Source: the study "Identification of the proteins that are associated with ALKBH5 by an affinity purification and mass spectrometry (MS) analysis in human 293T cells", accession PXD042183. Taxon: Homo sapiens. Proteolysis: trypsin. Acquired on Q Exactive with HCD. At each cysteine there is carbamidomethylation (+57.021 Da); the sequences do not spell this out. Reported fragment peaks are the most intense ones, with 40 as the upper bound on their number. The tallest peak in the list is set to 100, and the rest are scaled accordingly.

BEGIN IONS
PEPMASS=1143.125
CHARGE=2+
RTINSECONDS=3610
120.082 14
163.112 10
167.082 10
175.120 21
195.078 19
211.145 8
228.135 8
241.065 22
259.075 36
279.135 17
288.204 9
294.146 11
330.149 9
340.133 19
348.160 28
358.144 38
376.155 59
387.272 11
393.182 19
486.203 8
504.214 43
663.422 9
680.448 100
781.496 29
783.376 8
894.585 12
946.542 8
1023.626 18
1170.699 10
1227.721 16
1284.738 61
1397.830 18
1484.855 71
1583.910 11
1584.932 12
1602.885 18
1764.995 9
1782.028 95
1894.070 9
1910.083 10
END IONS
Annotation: 175.120: y1 +R | 288.204: y2 +L | 387.272: y3 +V | 680.448: y6 +PPV | 781.496: y7 +T | 894.585: y8 +I | 1023.626: y9 +E | 1170.699: y10 +F | 1227.721: y11 +G | 1284.738: y12 +G | 1397.830: y13 +L | 1484.855: y14 +S | 1583.910: y15 +V | 1782.028: y17 +PT | 1910.083: y18 +Q | 376.155: b3 +[Acetyl]-M[Oxidation]SV | 504.214: b4 +Q | 663.422: y6-NH3 | 1764.995: y17-NH3 | 946.542: y18-H2O(2+) | 259.075: b2-H2O | 358.144: b3-H2O | 486.203: b4-H2O | 783.376: b7-H2O | 348.160: a3 | 228.135: internal VQ | 120.082: imm F
What it could be:
1. [Acetyl]-M[Oxidation]SVQPTVSLGGFEITPPVVLR 0.90
Modifications: acetylation on the N-terminus and oxidation on M1
Backbone bonds with an ion: 15 of 20
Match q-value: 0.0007
Protein's organism: Homo sapiens
Precursor neutral mass: 2284.235 Da
Order not fixed by the main ion series: M1-V3, P5-T6, P16-V18